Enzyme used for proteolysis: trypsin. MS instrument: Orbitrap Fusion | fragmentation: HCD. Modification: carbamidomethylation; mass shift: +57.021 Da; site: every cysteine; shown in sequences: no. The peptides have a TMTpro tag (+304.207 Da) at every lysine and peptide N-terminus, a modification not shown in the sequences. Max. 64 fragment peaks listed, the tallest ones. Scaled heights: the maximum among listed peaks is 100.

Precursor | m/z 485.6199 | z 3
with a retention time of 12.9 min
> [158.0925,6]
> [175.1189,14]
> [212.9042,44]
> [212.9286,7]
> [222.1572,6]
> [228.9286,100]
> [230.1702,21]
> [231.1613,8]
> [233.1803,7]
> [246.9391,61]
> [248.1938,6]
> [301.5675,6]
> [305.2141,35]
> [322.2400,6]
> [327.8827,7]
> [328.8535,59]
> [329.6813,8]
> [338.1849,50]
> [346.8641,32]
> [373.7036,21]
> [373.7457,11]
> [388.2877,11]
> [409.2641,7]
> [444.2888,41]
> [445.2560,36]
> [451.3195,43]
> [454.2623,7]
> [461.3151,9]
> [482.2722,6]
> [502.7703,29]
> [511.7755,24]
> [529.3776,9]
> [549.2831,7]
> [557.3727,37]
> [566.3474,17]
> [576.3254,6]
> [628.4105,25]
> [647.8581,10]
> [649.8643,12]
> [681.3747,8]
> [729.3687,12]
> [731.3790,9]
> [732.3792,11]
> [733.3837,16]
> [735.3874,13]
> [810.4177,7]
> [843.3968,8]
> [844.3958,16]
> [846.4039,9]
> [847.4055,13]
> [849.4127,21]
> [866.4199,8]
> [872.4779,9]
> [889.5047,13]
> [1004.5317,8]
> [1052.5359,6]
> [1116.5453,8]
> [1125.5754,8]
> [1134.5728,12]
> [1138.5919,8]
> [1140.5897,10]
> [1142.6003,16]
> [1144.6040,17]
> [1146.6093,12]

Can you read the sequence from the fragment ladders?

Given a precursor m/z of 485.6199 and a charge of 3+, the neutral mass equals 1453.838 Da.

The y series is read from the C-terminus and starts from water plus a proton (19.018):
y1 451.3195: +432.3017 = K(+304.21)
y2 566.3474: +115.0279 = D
y3 681.3747: +115.0273 = D
y4 810.4177: +129.0430 = E
From the last y ion up to MH+: 644.43 = a gap, left open

The b-ion series, read from the N-terminus, with a start of 1.007 (one proton):
b1 461.3151: +460.3078 = R with the terminal +304.21
b? 889.5047: +428.1896 = a gap, left open
b? 1004.5317: +115.0270 = D
Step from the final b ion to the whole peptide (MH+ - H2O): 432.30 = K(+304.21)

Joining the ladders at b 461.3151 and y 810.4177: 184.12 = a gap that could be A + L/I

What the steps support is R[184.12]EDDK; they leave the rest open.

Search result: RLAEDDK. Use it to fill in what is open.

LA accounts for the 184.12 gap (calc. 184.121).
Its calculated mass is 1453.839 Da, and the precursor gives 1453.838.

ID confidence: confident
Peak assignments:
m/z 231.1613: b(1)(2+)
m/z 305.2141: cleaved tag
m/z 445.2560: b(5)(2+)
m/z 451.3195: y(1)
m/z 461.3151: b(1)
m/z 502.7703: b(6)(2+)
m/z 557.3727: b(2)-NH3
m/z 566.3474: y(2)
m/z 628.4105: b(3)-NH3
m/z 681.3747: y(3)
m/z 810.4177: y(4)
m/z 872.4779: b(5)-NH3
m/z 889.5047: b(5)
m/z 1004.5317: b(6)